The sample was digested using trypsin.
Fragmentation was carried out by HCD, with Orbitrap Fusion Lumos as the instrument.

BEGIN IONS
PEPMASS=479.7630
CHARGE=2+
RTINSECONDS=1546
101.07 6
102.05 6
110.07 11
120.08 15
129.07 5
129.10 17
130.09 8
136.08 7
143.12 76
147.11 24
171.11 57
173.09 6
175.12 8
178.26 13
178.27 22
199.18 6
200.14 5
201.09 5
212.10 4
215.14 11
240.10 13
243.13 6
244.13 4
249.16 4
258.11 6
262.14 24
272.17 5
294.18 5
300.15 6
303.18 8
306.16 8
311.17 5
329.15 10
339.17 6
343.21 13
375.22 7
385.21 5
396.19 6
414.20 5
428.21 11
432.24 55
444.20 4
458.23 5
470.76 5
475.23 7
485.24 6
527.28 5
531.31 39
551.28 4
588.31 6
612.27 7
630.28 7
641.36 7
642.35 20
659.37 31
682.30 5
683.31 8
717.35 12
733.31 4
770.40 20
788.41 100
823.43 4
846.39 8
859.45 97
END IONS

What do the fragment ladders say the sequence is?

Neutral mass 957.511 Da (precursor m/z 479.7630, 2+).

Start at 19.018 (water plus a proton) and follow the y series from the C-terminus:
y1 147.11: +128.09 = K
y2 262.14: +115.03 = D
y3 375.22: +113.08 = L/I
y4 432.24: +57.02 = G
y5 531.31: +99.07 = V
y6 659.37: +128.06 = Q
y7 788.41: +129.04 = E
y8 859.45: +71.04 = A
End of the y ladder to MH+: 99.07 = V

Stepping through the b ions from the N-terminus, beginning from a proton (1.007):
b2 171.11: +170.10 = a mass that would fit A + V, or G + L/I
b3 300.15: +129.04 = E
b4 428.21: +128.06 = Q
b5 527.28: +99.07 = V

VAEQVGIDK matches; calculated mass 957.513 Da. The masses do not tell L from I, so that choice is not read from the ladders.

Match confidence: 0.99
Assigned peaks:
- 147.11: y1
- 262.14: y2
- 375.22: y3
- 432.24: y4
- 531.31: y5
- 659.37: y6
- 788.41: y7
- 859.45: y8
- 171.11: b2
- 300.15: b3
- 428.21: b4
- 527.28: b5
- 129.10: y1-H2O
- 130.09: y1-NH3
- 244.13: y2-H2O
- 641.36: y6-H2O
- 642.35: y6-NH3
- 770.40: y7-H2O
- 143.12: a2
- 470.76: parent-H2O++
- 173.09: internal AE-CO
- 201.09: internal AE
- 240.10: internal EQ-H2O
- 258.11: internal EQ
- 329.15: internal AEQ
- 385.21: internal VGID
- 414.20: internal EQVG
- 101.07: immonium Q
- 102.05: immonium E